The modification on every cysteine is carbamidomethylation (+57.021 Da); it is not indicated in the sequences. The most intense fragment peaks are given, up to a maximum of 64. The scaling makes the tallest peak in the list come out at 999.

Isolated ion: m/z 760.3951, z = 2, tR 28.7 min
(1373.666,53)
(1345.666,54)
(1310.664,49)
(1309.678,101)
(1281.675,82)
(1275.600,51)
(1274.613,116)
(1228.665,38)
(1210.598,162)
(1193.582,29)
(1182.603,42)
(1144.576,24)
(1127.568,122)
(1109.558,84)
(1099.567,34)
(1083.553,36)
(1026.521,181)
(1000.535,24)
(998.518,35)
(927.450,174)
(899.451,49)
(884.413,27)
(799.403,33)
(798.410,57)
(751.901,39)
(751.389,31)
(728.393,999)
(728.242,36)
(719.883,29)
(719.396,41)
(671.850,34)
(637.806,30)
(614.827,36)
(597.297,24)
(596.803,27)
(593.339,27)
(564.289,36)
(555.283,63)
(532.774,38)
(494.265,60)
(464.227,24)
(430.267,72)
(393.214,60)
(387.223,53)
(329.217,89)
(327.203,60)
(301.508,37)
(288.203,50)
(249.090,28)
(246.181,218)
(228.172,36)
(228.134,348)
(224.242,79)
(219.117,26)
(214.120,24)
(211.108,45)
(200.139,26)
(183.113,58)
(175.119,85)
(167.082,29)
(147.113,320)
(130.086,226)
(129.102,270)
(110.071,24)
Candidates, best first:
1. LNVEARDEVTM[+15.9949]VK	very strong, 99%
Molecular formula: C63H110N18O23S; Calculated monoisotopic mass: 1518.7712 Da; Explained intensity: 78%; Backbone bonds with an ion: 9 of 12; Neutral mass: 1518.776 Da; Order taken from the database: L1-N2, A5-D7
Interpreted peaks: precursor-CH4SO 2+ = 728.393 | b2 = 228.134 | y1 = 147.113 | y1-H2O = 129.102 | y1-NH3 = 130.086 | y2 = 246.181 | b9 = 1026.521 | b8 = 927.450 | b11-CH4SO = 1210.598 | b10 = 1127.568 | b11 = 1274.613 | b12-CH4SO = 1309.678 | y3-CH4SO = 329.217 | b10-H2O = 1109.558 | y4-CH4SO = 430.267 | b10-H2O 2+ = 555.283 | b3 = 327.203 | y3 = 393.214 | y4 = 494.265 | b7 = 798.410 | b12 = 1373.666 | b2-NH3 = 211.108 | y9 2+ = 532.774 | y2-H2O = 228.172 | b10 2+ = 564.289 | a10 = 1099.567 | precursor-H2O 2+ = 751.389 | b11 2+ = 637.806 | y10 = 1193.582 | internal TM[+15.9949] = 249.090 | y5 = 593.339 | a2 = 200.139 | y10 2+ = 597.297 | internal NV = 214.120 | b8 2+ = 464.227

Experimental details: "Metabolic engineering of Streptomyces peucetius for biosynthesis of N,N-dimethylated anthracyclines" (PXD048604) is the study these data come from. The analysed material came from Streptomyces peucetius subsp. caesius. Proteins were digested with trypsin. Peptides were fragmented with HCD and the spectra were recorded on Q Exactive HF.